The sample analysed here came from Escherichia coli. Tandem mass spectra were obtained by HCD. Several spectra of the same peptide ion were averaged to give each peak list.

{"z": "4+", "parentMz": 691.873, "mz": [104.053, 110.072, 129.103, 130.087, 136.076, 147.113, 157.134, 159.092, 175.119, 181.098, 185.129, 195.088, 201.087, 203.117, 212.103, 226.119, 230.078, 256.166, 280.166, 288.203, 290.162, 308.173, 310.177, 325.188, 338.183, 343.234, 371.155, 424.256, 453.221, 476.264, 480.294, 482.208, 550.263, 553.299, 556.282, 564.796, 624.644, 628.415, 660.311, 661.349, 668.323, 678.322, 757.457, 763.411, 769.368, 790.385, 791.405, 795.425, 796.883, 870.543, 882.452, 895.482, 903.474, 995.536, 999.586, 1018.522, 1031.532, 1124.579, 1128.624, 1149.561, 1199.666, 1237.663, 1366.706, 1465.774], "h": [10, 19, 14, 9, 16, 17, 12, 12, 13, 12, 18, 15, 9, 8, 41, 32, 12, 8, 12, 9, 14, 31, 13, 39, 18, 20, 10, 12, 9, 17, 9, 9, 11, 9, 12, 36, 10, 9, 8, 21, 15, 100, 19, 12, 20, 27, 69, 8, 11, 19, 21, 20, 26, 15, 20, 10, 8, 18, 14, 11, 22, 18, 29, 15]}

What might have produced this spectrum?
#1 HGLPASDIIAPNLVELEILC[Carbamidomethyl]EHPVK, confident, 99%

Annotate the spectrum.
110.072 H immonium | 129.103 y1-H2O | 130.087 y1-NH3 | 147.113 y1 | 157.134 IA-CO internal | 185.129 IA internal | 195.088 b2 | 203.117 b4++ | 212.103 PN internal | 290.162 b3-H2O | 308.173 b3 | 325.188 PNL internal | 343.234 y3 | 371.155 PASD internal | 424.256 PNLV internal | 476.264 b5 | 480.294 y4 | 553.299 PNLVE internal | 660.311 b7-H2O | 678.322 b7 | 763.411 a8 | 769.368 y6 | 791.405 b8 | 882.452 y7 | 895.482 y15++ | 995.536 y8 | 1124.579 y9 | 1237.663 y10 | 1366.706 y11 | 1465.774 y12